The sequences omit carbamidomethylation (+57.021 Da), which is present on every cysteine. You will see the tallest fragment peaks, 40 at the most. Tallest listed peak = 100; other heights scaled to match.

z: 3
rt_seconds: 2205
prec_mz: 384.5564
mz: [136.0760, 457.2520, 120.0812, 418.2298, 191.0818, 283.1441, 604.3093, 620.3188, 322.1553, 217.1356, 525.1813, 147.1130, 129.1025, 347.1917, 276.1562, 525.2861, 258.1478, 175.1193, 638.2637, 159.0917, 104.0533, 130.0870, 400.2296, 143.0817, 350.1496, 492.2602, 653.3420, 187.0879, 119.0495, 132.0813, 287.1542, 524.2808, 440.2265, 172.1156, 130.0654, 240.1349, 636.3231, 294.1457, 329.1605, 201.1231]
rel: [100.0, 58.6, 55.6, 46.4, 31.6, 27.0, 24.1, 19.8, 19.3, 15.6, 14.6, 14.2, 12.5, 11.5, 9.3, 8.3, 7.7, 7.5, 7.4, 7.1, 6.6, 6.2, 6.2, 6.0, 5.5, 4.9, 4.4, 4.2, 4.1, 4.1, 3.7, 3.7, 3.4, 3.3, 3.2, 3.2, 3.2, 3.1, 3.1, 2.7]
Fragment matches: 175.1193 y1, 287.1542 y5(2+), 322.1553 y6-NH3(2+)
Interpretation: KHLLSPDVSR - about even, 60%
Precursor neutral mass: 1150.647 Da

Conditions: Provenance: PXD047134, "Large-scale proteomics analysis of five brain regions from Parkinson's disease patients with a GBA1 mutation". Sample organism: Homo sapiens. The digest was prepared with trypsin. Spectra from Q Exactive HF, fragmentation method HCD.